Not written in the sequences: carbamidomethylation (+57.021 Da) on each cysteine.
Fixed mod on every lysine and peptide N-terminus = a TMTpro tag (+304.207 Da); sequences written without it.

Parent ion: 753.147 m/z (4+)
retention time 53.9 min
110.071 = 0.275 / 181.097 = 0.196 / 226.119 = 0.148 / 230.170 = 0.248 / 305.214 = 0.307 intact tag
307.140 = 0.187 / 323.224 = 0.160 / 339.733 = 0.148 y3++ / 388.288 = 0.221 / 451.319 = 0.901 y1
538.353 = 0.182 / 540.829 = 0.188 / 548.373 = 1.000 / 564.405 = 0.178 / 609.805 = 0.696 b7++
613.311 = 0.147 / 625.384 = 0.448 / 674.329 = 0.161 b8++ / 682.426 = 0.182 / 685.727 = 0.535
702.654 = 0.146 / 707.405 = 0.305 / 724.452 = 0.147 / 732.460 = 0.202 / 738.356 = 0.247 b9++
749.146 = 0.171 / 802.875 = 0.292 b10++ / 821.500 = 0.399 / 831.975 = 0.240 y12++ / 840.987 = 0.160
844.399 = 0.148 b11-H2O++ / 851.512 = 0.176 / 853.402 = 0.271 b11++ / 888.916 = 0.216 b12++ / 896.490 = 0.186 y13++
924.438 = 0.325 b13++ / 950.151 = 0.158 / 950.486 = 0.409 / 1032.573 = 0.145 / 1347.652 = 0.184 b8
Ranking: {"RQQQEEDEQETAALLEEARK": "strong, 90%"}
Calculated monoisotopic mass: 3008.5660 Da | Intensity explained: 39% | Backbone bonds with an ion: 9 of 19 | Protein: Splicing factor YJU2 (YJU2, Q9BW85) | Organism: Homo sapiens

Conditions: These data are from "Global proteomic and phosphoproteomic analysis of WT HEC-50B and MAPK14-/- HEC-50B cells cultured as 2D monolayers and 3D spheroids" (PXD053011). Organism: Homo sapiens. CSK lysis, reduction/alkylation, LysC/trypsin digestion, TMTpro 16plex labelling, pooling, high pH reversed-phase fractionation, Fe-NTA phosphopeptide enrichment; nanoLC on Aurora C18, 100 min gradient, Orbitrap Exploris 480 turboTMTpro, HCD. Sample details: strain: HEC-50B; material: cells; time: 12 days culture; extract: phosphopeptides (Fe-NTA enrichment); mixed conditions: wild type and MAPK14 knockout, 2D monolayer and 3D spheroid; fraction: 2. Digestion of the proteins employed trypsin. Acquisition details: instrument Orbitrap Exploris 480, fragmentation HCD.